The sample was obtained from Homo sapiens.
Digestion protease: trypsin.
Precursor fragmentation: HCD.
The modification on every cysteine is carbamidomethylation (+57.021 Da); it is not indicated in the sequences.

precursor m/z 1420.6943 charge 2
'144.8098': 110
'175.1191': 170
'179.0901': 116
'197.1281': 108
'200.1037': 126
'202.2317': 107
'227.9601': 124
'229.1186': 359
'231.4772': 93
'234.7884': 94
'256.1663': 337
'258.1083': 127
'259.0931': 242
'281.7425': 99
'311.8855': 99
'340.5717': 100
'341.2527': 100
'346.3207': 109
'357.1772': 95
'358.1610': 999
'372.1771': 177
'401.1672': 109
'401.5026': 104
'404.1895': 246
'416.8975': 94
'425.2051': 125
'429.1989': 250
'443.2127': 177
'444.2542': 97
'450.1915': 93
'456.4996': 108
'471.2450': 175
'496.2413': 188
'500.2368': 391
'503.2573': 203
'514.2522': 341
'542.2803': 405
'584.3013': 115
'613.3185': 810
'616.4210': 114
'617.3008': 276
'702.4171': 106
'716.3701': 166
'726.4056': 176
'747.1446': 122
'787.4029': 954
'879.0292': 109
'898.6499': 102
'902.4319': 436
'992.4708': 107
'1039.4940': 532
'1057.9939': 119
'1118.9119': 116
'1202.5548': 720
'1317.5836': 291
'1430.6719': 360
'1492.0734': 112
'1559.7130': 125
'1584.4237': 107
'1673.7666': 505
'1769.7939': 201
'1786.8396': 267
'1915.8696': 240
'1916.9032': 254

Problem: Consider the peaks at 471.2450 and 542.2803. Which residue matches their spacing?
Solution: The gap is 71.0353, which matches alanine (A), residue mass 71.0371.

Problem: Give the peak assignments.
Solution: y1 (175.1191); y3 (404.1895); y4 (503.2573); y5 (617.3008); y6 (716.3701); y7 (787.4029); y8 (902.4319); y9 (1039.4940); y10 (1202.5548); y11 (1317.5836); y12 (1430.6719); y13 (1559.7130); y14 (1673.7666); y15 (1786.8396); y16 (1915.8696); y18++ (1057.9939); b2 (229.1186); b3 (358.1610); b4 (471.2450); b5 (542.2803); b6 (613.3185); b7 (726.4056); int. AQ (200.1037); int. IAA (256.1663); int. QE (258.1083); int. EQ(+0.98) (259.0931); int. ELN (357.1772); int. EQ(+0.98)I (372.1771); int. EQ(+0.98)IA (443.2127)

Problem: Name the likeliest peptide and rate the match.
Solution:
1. VEQ(+0.98)IAAIAQELNELDYHDAVNVNDR - confident

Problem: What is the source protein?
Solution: Alpha-actinin-2 (ACTN2, P35609), residues 458 to 482.